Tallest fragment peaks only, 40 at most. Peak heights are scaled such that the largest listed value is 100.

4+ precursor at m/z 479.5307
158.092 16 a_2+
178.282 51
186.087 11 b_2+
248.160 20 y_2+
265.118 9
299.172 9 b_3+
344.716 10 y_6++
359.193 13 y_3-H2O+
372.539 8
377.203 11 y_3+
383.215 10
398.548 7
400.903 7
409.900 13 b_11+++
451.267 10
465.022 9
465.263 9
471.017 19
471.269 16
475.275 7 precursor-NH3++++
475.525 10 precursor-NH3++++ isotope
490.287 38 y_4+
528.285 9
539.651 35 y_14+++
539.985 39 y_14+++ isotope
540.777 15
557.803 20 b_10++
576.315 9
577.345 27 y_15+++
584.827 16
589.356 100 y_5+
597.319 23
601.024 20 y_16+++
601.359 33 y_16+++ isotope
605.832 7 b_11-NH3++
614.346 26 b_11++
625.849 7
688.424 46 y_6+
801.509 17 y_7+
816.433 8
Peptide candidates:
- NALPHLKDPQIVVIETK (prob. 0.99)
PTMs: none
Chemical formula: C87H147N23O25
Error: -0.1 ppm
Bonds covered: 9 of 16
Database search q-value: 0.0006
Protein match: Inositol 2-dehydrogenase/D-chiro-inositol 3-dehydrogenase (iolG, P26935)
Residues: 202-218
Species: Bacillus subtilis
Neutral mass: 1914.094 Da

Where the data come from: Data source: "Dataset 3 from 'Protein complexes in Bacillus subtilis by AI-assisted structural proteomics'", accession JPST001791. Species of origin: Bacillus subtilis subsp. subtilis str. 168. Proteins were proteolysed with trypsin. The mass spectrometer used for acquisition was Orbitrap Fusion Lumos.